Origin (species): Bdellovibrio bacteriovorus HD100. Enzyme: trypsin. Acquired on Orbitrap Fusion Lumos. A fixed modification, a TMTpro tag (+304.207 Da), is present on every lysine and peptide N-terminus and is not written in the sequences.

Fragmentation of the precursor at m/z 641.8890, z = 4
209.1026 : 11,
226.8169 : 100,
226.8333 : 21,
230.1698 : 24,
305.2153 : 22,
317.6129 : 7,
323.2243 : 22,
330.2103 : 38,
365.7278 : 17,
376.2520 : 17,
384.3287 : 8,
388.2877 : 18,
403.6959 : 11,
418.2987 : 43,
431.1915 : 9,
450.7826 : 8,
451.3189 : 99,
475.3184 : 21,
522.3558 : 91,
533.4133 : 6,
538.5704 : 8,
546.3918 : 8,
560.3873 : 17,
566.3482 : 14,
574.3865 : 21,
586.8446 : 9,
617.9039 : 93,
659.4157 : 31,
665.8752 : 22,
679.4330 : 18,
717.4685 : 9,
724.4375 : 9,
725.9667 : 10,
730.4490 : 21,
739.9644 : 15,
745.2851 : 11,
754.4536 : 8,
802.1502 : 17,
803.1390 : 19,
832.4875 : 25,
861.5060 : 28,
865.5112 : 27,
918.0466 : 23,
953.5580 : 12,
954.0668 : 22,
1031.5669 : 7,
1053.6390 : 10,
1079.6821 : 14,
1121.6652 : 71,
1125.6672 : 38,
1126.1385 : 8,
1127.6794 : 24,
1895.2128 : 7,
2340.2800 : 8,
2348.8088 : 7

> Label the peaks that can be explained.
{"y1+": 451.3189, "y2+": 522.3558, "y3+": 659.4157, "y3++": 330.2103, "y4+": 730.4490, "y4++": 365.7278, "y6++": 450.7826, "y10++": 665.8752, "b1+": 376.2520, "b2+": 475.3184, "b3+": 574.3865, "b5++": 560.3873, "b6++": 617.9039, "b8++": 739.9644, "b11++": 861.5060, "b12++": 918.0466, "b13++": 953.5580, "a3+": 546.3918, "int. AH": 209.1026, "int. DPFA": 431.1915, "tag ion": 305.2153, "b13++ 13C": 954.0668}

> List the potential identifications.
1) AVVLKDPFADGLAHAK [0.99]

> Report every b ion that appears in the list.
b1, b2, b3, b5, b6, b8, b11, b12 and b13.

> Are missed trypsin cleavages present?
Yes; the enzyme missed 1, after K5.

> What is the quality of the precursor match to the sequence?
The m/z calculates to 641.8900, so the error is -1.5 ppm.